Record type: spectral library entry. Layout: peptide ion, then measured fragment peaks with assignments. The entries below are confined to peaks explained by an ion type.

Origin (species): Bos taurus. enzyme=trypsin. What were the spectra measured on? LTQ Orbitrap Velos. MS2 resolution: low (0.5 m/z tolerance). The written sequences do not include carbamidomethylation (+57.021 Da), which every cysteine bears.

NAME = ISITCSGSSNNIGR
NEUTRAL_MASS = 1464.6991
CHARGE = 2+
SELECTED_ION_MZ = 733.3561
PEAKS
232.2  24 "y2"
442.3  8 "y4-NH3"
459.4  15 "y4"
557.3  9 "b5-H2O"
573.3  21 "y5"
660.4  46 "y6"
661.4  21 "y6 13C"
701.3  11 "b7-H2O"
747.4  32 "y7"
748.4  16 "y7 13C"
804.5  69 "y8"
805.5  25 "y8 13C"
875.5  13 "b9-H2O"
891.4  100 "y9"
892.5  32 "y9 13C"
1216.6  10 "b12-H2O"
Estimated confidence: 99%